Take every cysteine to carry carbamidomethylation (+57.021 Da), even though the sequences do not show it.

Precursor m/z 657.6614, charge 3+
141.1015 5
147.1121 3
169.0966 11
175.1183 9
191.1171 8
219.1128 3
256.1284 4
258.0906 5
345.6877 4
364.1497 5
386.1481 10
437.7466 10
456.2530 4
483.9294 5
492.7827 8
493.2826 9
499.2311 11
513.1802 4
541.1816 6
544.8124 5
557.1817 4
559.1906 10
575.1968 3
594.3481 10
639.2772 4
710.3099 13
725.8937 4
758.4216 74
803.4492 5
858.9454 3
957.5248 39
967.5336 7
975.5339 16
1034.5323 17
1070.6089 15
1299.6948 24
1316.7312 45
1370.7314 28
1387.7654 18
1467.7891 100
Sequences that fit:
1) FAGAYEAVQFEPCQLLK | 0.90
Modifications: only the fixed ones
Chemical formula: C91H135N21O26S
Precursor error: +0.8 ppm
Backbone bonds with an ion: 6 of 16
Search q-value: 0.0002
Measured neutral mass: 1969.962 Da
Residues the ladder does not order: F1-A2, G3-E6, V8-Q9, F10-E11, P12-L16
Identified fragments: 147.1121 = y1, 758.4216 = y6, 1034.5323 = y8, 219.1128 = b2, 639.2772 = b6, 710.3099 = b7, 191.1171 = a2, 364.1497 = int AYE, 386.1481 = int PCQ, 499.2311 = int PCQL

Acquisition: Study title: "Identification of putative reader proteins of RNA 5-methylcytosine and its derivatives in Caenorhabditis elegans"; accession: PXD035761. The sample analysed here came from Caenorhabditis elegans. Experimental condition: material: whole worm lysate, RNA bait pulldown; time: gravid adult; medium: NGM plates with E. coli HB101. The proteins were cleaved with trypsin. Instrument of acquisition: Q Exactive. The peak lists were processed by MaxQuant, which moves fragments of known charge to their 1+ m/z.